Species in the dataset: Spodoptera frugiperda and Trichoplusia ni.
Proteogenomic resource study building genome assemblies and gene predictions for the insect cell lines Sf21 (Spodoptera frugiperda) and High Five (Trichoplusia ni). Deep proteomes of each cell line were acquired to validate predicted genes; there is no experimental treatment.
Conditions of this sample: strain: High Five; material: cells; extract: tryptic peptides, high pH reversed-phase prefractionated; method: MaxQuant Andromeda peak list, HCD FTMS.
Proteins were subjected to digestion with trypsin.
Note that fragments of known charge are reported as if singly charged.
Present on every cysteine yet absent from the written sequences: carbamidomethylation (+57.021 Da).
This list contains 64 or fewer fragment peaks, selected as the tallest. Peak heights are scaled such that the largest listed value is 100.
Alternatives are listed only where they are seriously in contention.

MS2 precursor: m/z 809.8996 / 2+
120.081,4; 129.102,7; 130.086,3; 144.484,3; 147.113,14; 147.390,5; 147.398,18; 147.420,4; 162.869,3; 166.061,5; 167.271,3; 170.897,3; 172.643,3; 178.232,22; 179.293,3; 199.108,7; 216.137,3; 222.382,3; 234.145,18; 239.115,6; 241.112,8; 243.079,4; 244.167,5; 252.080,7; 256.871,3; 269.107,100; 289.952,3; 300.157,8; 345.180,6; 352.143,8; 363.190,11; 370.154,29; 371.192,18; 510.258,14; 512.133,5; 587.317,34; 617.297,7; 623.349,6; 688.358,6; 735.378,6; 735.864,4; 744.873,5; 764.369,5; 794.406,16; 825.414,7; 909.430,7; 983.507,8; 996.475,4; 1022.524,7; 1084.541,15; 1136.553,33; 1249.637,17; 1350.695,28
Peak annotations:
147.11: y1 +K
234.15: y2 +S
363.19: y3 +E
510.26: y4 +F
623.35: y5 +L
794.41: y7 +GN
909.43: y8 +D
1022.52: y9 +L
1136.55: y10 +N
1249.64: y11 +I
1350.70: y12 +T
269.11: b2 +MH
370.15: b3 +T
996.48: b9
129.10: y1-H2O
130.09: y1-NH3
216.14: y2-H2O
345.18: y3-H2O
735.38: y13-H2O 2+
735.86: y13-NH3 2+
352.14: b3-H2O
241.11: a2
239.12: internal HT
120.08: imm(F)
Call: MHTINLDGNLFESK
Probability: 0.99
Modified residues: none
Molecular formula: C70H111N19O23S
Intensity explained: 62%
Bonds covered: 11 of 13
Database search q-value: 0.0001
Taxon: Trichoplusia ni
Observed mass: 1617.785 Da